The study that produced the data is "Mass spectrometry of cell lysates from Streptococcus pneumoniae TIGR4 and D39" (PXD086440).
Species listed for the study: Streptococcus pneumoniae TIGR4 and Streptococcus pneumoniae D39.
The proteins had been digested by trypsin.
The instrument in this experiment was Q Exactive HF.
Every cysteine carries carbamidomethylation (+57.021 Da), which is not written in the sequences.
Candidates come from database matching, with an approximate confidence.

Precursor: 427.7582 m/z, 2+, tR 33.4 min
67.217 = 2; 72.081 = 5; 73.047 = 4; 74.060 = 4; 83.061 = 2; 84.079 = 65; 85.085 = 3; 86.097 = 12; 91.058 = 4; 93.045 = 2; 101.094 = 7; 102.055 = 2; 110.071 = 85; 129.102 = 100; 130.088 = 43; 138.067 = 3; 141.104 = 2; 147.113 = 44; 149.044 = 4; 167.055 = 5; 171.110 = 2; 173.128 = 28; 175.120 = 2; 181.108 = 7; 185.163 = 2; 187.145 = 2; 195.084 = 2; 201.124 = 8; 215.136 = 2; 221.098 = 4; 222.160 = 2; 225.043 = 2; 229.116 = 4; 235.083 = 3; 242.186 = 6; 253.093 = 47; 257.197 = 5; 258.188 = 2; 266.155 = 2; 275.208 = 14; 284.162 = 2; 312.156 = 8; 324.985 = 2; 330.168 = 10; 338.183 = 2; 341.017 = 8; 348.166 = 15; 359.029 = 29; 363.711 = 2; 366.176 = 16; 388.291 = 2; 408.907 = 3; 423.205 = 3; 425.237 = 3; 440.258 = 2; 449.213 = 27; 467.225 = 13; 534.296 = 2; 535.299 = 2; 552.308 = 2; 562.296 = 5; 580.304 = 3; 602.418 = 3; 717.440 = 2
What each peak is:
129.102 y1-H2O+
110.071 H immonium
84.079 K-NH3 immonium
253.093 b2+
147.113 y1+
130.088 y1-NH3+
449.213 b4-H2O+
366.176 b3+
348.166 b3-H2O+
275.208 y2+
467.225 b4+
86.097 L/I immonium
330.168 int DIT
312.156 int DIT-H2O
201.124 int DI-CO
242.186 int IK
562.296 b5-H2O+
257.197 y2-H2O+
74.060 T immonium
229.116 int DI
580.304 b5+
602.418 y5+
235.083 b2-H2O+
338.183 a3+
388.291 y3+
Putative IDs:
#1 HDITIKK 0.99
PTMs: none
Calculated mass: 853.5022 Da
Precursor error: -0.4 ppm
Matched intensity: 77%
Protein: Trigger factor (tig, Q04M73)
Position in protein: 409-415
Protein's organism: Streptococcus pneumoniae
Observed mass: 853.502 Da